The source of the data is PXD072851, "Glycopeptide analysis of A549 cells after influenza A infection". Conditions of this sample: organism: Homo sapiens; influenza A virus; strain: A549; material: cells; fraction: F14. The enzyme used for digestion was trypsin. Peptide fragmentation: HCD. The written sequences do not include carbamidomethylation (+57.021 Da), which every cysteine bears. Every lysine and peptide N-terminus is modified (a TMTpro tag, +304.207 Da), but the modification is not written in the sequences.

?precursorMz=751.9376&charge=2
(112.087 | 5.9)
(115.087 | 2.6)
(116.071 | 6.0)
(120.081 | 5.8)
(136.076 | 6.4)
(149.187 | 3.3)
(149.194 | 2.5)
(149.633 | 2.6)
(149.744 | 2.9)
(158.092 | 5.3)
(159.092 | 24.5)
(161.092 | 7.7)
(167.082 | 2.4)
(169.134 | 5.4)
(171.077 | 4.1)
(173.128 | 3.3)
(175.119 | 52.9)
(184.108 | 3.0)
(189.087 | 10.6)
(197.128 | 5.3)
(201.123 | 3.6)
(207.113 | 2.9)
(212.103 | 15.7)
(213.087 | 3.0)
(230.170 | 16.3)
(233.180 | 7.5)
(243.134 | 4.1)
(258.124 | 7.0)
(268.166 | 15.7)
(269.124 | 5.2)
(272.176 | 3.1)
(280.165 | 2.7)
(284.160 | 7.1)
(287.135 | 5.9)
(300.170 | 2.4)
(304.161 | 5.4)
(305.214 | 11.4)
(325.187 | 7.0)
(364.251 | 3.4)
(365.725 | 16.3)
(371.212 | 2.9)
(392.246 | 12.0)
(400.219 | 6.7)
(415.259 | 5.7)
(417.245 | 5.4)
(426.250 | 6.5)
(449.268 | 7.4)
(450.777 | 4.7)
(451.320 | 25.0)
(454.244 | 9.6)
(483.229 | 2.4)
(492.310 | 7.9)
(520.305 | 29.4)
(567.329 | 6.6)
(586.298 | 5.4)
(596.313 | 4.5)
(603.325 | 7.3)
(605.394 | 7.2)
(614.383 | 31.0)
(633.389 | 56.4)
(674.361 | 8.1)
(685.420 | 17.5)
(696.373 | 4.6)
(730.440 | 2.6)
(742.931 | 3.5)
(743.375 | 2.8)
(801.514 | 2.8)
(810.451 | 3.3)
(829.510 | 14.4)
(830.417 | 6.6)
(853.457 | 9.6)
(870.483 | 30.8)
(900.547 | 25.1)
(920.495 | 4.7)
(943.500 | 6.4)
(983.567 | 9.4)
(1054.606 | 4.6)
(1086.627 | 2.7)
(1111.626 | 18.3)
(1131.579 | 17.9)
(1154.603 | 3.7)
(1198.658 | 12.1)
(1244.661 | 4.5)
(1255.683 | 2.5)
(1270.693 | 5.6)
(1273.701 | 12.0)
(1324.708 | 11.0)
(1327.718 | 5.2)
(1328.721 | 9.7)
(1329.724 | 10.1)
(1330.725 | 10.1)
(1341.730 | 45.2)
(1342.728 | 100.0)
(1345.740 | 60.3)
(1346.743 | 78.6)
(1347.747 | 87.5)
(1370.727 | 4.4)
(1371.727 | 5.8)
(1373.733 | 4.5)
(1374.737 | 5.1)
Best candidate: SGALPVAWLER
Confidence: high
Modifications: only the fixed ones
Theoretical neutral mass: 1501.8578 Da
Precursor mass error: +1.9 ppm
Species: Homo sapiens
Residues the ladder does not order: none
Peak annotations: 175.119 [y1+], 304.161 [y2+], 417.245 [y3+], 603.325 [y4+], 674.361 [y5+], 870.483 [y7+], 983.567 [y8+], 1054.606 [y9+], 1111.626 [y10+], 392.246 [b1+], 449.268 [b2+], 520.305 [b3+], 633.389 [b4+], 730.440 [b5+], 829.510 [b6+], 900.547 [b7+], 1086.627 [b8+], 158.092 [y1-NH3+], 287.135 [y2-NH3+], 400.219 [y3-NH3+], 586.298 [y4-NH3+], 853.457 [y7-NH3+], 364.251 [a1+], 492.310 [a3+], 605.394 [a4+], 801.514 [a6+], 742.931 [p-H2O++], 268.166 [internal-PVA], 454.244 [internal-PVAW], 567.329 [internal-PVAWL], 696.373 [internal-PVAWLE], 112.087 [Imm-R-NH3], 159.092 [Imm-W], 305.214 [intact tag]